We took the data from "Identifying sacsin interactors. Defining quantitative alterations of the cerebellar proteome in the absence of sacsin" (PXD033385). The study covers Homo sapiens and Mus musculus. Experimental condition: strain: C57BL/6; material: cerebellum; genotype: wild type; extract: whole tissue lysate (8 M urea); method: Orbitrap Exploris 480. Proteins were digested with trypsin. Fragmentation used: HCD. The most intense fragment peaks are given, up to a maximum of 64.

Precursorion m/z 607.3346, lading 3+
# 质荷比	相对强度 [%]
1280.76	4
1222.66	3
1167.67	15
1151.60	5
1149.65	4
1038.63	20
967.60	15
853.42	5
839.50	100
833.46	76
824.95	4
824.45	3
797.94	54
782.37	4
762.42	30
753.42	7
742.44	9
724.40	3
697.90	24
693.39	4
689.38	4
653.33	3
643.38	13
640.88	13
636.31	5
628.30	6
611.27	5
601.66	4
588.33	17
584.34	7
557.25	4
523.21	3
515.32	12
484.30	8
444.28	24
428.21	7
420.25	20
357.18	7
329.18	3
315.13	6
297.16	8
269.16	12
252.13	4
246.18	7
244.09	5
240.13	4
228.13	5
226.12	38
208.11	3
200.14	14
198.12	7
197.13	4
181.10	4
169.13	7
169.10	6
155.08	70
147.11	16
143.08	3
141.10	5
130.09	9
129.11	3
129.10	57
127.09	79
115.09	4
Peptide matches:
1. GPAAENLEAKPVQAPTVK (99%)
Chemical formula: C80H134N22O26 | Error: -1.1 ppm | Matched intensity: 93% | Bond coverage: 16 of 17 | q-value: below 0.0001 | Protein: Protein piccolo (Pclo, Q9QYX7) | Order not shown by the fragments: P15-T16
Assigned peaks: 115.09 (AA-CO internal); 127.09 (a2); 129.10 (y1-H2O); 130.09 (y1-NH3); 141.10 (PA-CO internal); 143.08 (AA internal); 147.11 (y1); 155.08 (b2); 169.10 (PA internal); 169.13 (PV-CO internal); 197.13 (PV internal); 198.12 (a3); 200.14 (AK internal); 208.11 (b3-H2O); 226.12 (b3); 228.13 (NL internal); 240.13 (PAA internal); 244.09 (EN internal); 246.18 (y2); 269.16 (a4); 297.16 (b4); 315.13 (AEN internal); 329.18 (EAK internal); 357.18 (ENL internal); 420.25 (y8^2); 428.21 (AENL internal); 444.28 (y4); 484.30 (y9^2); 515.32 (y5); 523.21 (b6-NH3); 584.34 (y11^2); 588.33 (y17^3); 601.66 (precursor-NH3^3); 640.88 (y12^2); 643.38 (y6); 689.38 (y13-NH3^2); 697.90 (y13^2); 742.44 (y7); 753.42 (y14-H2O^2); 762.42 (y14^2); 782.37 (b8); 797.94 (y15^2); 824.95 (y16-NH3^2); 833.46 (y16^2); 839.50 (y8); 967.60 (y9); 1038.63 (y10); 1167.67 (y11); 1280.76 (y12)